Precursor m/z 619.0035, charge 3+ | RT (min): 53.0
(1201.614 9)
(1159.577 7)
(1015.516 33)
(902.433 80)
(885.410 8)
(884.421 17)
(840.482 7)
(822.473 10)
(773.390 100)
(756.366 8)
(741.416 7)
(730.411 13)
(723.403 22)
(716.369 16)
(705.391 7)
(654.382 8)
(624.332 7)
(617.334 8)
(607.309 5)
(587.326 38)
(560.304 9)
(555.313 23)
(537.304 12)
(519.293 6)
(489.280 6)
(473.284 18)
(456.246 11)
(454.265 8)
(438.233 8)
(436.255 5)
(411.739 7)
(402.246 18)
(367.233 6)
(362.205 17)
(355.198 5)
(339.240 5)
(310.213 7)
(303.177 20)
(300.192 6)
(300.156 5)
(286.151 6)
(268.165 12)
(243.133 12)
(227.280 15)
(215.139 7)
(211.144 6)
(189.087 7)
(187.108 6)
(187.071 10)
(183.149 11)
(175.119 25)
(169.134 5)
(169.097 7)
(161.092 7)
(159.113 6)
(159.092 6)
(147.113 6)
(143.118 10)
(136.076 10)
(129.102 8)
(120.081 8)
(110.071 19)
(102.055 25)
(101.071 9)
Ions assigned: y1 +R = 175.119 | y2 +Q = 303.177 | y3 +V = 402.246 | y4 +A = 473.284 | y5 +N = 587.326 | y6 +E = 716.369 | y7 +G = 773.390 | y8 +E = 902.433 | y9 +L = 1015.516 | y11 +SV = 1201.614 | b2 +TS = 189.087 | b5 +GPI = 456.246 | b6 +V = 555.313 | b7 +V = 654.382 | b8 +S = 741.416 | b9 +V = 840.482 | y2-NH3 = 286.151 | y7-NH3 = 756.366 | y8-H2O = 884.421 | y8-NH3 = 885.410 | b5-H2O = 438.233 | b6-H2O = 537.304 | b8-H2O = 723.403 | b9-H2O = 822.473 | a2 = 161.092 | internal VS-CO = 159.113 | internal VS-H2O = 169.097 | internal PI-CO = 183.149 | internal EG = 187.071 | internal VS = 187.108 | internal PI = 211.144 | internal LE-CO = 215.139 | internal LE = 243.133 | internal GPI = 268.165 | internal LEG = 300.156 | internal SVL = 300.192 | internal PIV = 310.213 | internal SGPI = 355.198 | internal GPIV = 367.233 | Imm-Q = 101.071 | Imm-E = 102.055
Suggested sequence: TSGPIVVSVLEGENAVQR
Estimated probability: 99%
Modifications: none
Monoisotopic mass: 1853.9847 Da
Bonds covered: 14 of 17
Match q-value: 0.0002
Observed mass: 1853.989 Da
Cleavage: one end was not made by the enzyme

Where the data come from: Proteolytic enzyme: trypsin. Precursor fragmentation: HCD.